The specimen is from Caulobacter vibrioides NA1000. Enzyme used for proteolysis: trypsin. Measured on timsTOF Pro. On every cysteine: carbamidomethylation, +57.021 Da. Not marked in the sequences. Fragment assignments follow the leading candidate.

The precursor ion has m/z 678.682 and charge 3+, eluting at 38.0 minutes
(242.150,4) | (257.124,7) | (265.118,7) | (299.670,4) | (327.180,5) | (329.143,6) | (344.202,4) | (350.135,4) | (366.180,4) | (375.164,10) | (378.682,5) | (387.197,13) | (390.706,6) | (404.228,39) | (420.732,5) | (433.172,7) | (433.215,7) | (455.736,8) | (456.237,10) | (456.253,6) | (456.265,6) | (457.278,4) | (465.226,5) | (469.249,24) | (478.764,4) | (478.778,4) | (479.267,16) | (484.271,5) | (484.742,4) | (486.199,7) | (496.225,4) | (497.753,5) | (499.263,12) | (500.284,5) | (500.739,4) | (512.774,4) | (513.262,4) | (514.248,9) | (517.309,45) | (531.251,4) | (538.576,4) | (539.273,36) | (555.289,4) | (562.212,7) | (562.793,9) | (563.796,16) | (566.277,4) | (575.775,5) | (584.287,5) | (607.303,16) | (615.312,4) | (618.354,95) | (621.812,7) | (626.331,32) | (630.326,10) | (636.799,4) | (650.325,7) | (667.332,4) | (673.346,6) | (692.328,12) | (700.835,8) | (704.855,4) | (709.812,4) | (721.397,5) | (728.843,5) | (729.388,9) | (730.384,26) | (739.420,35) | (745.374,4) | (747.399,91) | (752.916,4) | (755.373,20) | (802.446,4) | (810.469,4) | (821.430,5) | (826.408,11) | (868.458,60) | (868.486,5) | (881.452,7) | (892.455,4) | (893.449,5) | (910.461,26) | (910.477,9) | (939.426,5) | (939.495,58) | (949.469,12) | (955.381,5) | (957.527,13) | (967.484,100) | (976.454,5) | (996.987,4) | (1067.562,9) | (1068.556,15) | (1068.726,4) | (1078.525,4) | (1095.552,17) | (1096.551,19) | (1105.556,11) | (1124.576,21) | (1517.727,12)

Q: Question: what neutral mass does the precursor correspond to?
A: 2033.024 Da, found by subtracting 1.00728 from the m/z and multiplying the difference by 3.

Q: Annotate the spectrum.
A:
404.228: y3
517.309: y4
618.354: y5
747.399: y6
910.461: y7
455.736: y7++
967.484: y8
1095.552: y9
704.855: y12++
257.124: b4++
626.331: b5
739.420: b6
868.458: b7
939.495: b8
1067.562: b9
1124.576: b10
562.793: b10++
1517.727: b13
387.197: y3-NH3
500.284: y4-NH3
729.388: y6-H2O
730.384: y6-NH3
892.455: y7-H2O
893.449: y7-NH3
949.469: y8-H2O
1078.525: y9-NH3
539.273: y9-H2O++
721.397: b6-H2O
242.150: internal LQ
329.143: internal EAQ
350.135: internal GYE
366.180: internal HDL
1096.551: y9 isotope

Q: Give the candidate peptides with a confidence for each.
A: LFHDLLEAQGYETLQTR
Confidence in the match: high, 99%

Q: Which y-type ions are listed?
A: y3, y4, y5, y6, y7, y8, y9 and y12.

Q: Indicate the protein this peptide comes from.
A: Response regulator receiver protein DivK (divK, A0A0H3C9D0), residues 17 to 33.

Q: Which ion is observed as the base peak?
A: m/z: 967.484 | Ion: y8 | Description: the last 8 residues (GYETLQTR), charge 1+

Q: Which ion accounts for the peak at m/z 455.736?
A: The peak at m/z 455.736 belongs to y7++, i.e. the last 7 residues (YETLQTR), charge 2+.